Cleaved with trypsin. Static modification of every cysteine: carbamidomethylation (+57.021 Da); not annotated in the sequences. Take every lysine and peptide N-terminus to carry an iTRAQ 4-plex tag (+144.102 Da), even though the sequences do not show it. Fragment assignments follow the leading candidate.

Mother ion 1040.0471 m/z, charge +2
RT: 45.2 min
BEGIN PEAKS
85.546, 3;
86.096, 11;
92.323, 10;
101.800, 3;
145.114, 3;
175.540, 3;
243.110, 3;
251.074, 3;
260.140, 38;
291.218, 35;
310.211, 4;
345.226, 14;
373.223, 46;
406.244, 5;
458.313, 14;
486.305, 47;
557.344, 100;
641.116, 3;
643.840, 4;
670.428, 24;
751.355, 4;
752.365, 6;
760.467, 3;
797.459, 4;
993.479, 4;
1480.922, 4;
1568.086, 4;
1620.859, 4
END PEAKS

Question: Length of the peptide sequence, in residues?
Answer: Peptide length = 16 residues.

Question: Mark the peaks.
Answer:
  291.218 y1
  406.244 y2
  751.355 y5
  993.479 y7
  260.140 b1
  373.223 b2
  486.305 b3
  557.344 b4
  670.428 b5
  345.226 a2
  458.313 a3
  86.096 L/I immonium

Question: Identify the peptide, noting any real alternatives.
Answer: DIIAILGMDELSEEDK [99%]